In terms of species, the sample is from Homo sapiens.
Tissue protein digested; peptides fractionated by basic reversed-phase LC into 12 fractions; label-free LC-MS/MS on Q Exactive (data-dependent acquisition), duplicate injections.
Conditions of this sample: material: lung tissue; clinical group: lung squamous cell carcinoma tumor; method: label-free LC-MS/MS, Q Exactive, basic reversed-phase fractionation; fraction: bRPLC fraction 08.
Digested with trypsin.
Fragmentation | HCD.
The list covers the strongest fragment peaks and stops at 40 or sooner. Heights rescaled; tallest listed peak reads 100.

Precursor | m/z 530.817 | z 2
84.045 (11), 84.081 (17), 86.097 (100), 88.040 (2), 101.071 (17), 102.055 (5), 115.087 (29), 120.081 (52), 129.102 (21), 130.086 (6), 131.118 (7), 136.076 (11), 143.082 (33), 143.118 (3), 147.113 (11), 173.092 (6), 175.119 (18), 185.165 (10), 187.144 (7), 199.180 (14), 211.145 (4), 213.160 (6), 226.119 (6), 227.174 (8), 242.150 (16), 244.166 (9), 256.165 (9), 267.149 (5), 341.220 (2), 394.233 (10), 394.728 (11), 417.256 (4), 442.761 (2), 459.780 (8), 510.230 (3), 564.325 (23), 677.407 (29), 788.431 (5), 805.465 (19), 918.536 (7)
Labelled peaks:
y1 +R	175.12
y3 +NK	417.26
y4 +F	564.33
y5 +I	677.41
y6 +Q	805.47
y7²⁺ +L	459.78
b1 +(carb)-V	143.08
b2 +L	256.17
y6-NH3²⁺	394.73
a1	115.09
int LQ	242.15
Imm-Q-NH3	84.05
Imm-K-NH3	84.08
Imm-L/I	86.10
Imm-Q	101.07
Imm-F	120.08
Sequence: (carb)-VLQIFNKR [almost certain]
Modifications: carbamylation on the N-terminus | Chemical formula: C48H81N15O12 | Bond coverage: 6 of 7 | Protein: MAP kinase-activated protein kinase 2 (MAPKAPK2, P49137) | Neutral mass: 1059.619 Da